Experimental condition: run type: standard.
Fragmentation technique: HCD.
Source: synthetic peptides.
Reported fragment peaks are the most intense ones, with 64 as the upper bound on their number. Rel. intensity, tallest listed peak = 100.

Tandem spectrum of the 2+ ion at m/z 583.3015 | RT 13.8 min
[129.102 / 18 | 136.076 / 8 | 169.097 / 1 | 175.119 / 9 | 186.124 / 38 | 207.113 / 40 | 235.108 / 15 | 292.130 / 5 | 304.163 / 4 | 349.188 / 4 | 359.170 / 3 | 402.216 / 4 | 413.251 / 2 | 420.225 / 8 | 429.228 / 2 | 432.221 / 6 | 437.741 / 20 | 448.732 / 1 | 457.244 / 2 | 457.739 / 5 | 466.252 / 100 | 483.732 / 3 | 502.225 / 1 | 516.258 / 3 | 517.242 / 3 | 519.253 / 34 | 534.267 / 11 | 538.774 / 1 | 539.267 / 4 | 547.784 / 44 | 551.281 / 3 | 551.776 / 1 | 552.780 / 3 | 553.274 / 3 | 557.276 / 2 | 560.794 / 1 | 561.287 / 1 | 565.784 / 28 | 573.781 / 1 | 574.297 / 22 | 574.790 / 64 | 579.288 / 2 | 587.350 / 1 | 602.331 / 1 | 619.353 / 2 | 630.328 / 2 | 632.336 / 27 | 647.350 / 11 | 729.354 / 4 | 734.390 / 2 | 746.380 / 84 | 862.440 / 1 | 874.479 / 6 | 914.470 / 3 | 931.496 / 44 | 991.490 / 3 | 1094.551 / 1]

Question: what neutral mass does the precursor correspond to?
A neutral mass of 1164.588 Da follows from (m/z − 1.00728) × 2.

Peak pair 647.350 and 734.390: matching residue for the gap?
The gap amounts to 87.040; the matching residue is serine (S) at residue mass 87.032.

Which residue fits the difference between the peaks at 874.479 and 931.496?
The observed gap, 57.017, agrees with the residue mass of glycine (G), 57.021.

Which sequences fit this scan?
AYGKNLSQER
ID confidence: firm, 99%

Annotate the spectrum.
{"immonium Y": 136.076, "y1": 175.119, "internal GK": 186.124, "a2": 207.113, "b2": 235.108, "b3": 292.130, "y2": 304.163, "internal YGK": 349.188, "b4-H2O": 402.216, "internal GKNL": 413.251, "b4": 420.225, "y7-NH3^2": 429.228, "y3": 432.221, "y7^2": 437.741, "y8-H2O^2": 457.244, "y8-NH3^2": 457.739, "y8^2": 466.252, "y4-NH3": 502.225, "b5-H2O": 516.258, "b5-NH3": 517.242, "y4": 519.253, "b5": 534.267, "y9-H2O^2": 538.774, "y9-NH3^2": 539.267, "y9^2": 547.784, "prec-H2O^2": 574.297, "prec-NH3^2": 574.790, "a6": 619.353, "b6-NH3": 630.328, "y5": 632.336, "b6": 647.350, "y6-NH3": 729.354, "b7": 734.390, "y6": 746.380, "b8": 862.440, "y7": 874.479, "y8-NH3": 914.470, "y8": 931.496, "b9": 991.490, "y9": 1094.551}

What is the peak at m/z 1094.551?
mz=1094.551; ion=y9; description=the last 9 residues (YGKNLSQER), charge 1+

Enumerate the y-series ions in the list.
y1, y2, y3, y4, y5, y6, y7, y8 and y9.